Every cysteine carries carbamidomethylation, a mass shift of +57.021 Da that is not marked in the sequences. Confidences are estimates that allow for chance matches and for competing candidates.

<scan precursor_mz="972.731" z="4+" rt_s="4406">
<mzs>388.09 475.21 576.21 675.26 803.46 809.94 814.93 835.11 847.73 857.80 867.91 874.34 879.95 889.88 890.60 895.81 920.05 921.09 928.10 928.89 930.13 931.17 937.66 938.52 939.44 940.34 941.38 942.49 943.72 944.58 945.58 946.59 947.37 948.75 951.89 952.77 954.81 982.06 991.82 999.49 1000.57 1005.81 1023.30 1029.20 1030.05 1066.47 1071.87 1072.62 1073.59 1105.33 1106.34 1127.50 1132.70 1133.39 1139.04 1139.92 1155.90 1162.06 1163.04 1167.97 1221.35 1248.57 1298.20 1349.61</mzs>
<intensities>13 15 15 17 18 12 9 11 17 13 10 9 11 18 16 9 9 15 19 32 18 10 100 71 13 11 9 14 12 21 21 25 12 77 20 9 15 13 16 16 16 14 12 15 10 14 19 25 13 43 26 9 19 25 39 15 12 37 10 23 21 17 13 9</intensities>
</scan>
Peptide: RAPSVANIGSHCDLS[+79.9663]LKIPEISIQDMTAQVTSPSGK (confidence 0.35); else RAPSVANIGS[+79.9663]HCDLSLKIPEISIQDMTAQVTSPSGK (confidence 0.20); else RAPS[+79.9663]VANIGSHCDLSLKIPEISIQDMTAQVTSPSGK (confidence 0.15); else RAPSVANIGSHCDLSLKIPEIS[+79.9663]IQDMTAQVTSPSGK (confidence 0.05); else other (confidence 0.25)
Neutral mass: 3886.895 Da
Fragment matches (top candidate):
388.09 y4
475.21 y5
576.21 y6
675.26 y7
874.34 y9
1000.57 b18^2
1221.35 y12
1349.61 y13

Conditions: Digestion was done with trypsin. Fragmented by CID. Fragment tolerance: 0.5 m/z.